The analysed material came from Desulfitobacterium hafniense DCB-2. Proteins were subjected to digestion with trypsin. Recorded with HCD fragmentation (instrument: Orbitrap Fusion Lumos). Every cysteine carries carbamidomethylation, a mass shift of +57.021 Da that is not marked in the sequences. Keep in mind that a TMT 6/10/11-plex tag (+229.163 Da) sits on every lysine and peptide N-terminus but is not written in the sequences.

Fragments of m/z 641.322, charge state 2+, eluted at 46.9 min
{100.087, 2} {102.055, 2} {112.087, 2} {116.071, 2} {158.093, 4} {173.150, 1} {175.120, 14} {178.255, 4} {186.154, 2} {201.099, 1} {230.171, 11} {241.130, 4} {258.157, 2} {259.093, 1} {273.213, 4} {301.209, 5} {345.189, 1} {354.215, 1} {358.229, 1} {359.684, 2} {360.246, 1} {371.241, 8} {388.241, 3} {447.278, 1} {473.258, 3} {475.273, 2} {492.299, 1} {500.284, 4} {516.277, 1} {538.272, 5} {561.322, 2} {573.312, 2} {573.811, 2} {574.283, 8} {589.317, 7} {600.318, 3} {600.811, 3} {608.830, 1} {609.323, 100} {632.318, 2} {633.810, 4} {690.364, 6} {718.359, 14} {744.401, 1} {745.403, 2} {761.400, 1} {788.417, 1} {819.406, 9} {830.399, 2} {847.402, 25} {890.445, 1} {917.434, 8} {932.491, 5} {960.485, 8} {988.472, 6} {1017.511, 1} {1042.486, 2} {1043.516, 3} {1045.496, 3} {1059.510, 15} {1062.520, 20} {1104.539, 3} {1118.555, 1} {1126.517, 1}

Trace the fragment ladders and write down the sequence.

Precursor m/z 641.322 at 2+ works out to 1280.629 Da neutral mass.

b fragments, read from the N-terminus, starting with one proton (1.007):
b1 301.209: +300.202 = A with the terminal +229.16
b2 388.241: +87.032 = S
b3 475.273: +87.032 = S
b4 589.317: +114.044 = N
b5 718.359: +129.042 = E
b6 847.402: +129.043 = E
b7 960.485: +113.083 = L/I
(MH+ - H2O) less the final b ion: 303.14 = possibly M(+15.99) + R (order not shown)

The steps fix ASSNEEL[303.14], where a mass stands for residues that they leave open. Leu and Ile weigh the same, so both are written L.

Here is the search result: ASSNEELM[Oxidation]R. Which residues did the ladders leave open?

M[Oxidation]R weighs 303.137, for the gap of 303.14.
Its calculated mass is 1280.623 Da, and the precursor gives 1280.629.

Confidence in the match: 99%
Peak assignments:
m/z 102.06: imm E
m/z 112.09: imm R-NH3
m/z 158.09: y(1)-NH3
m/z 175.12: y(1)
m/z 230.17: intact tag
m/z 258.16: y(2)-CH4SO
m/z 273.21: a(1)
m/z 301.21: b(1)
m/z 360.25: a(2)
m/z 371.24: y(3)-CH4SO
m/z 388.24: b(2)
m/z 447.28: a(3)
m/z 475.27: b(3)
m/z 500.28: y(4)-CH4SO
m/z 561.32: a(4)
m/z 589.32: b(4)
m/z 609.32: precursor-CH4SO(2+)
m/z 632.32: precursor-H2O(2+)
m/z 690.36: a(5)
m/z 718.36: b(5)
m/z 819.41: a(6)
m/z 830.40: y(7)-CH4SO
m/z 847.40: b(6)
m/z 917.43: y(8)-CH4SO
m/z 932.49: a(7)
m/z 960.49: b(7)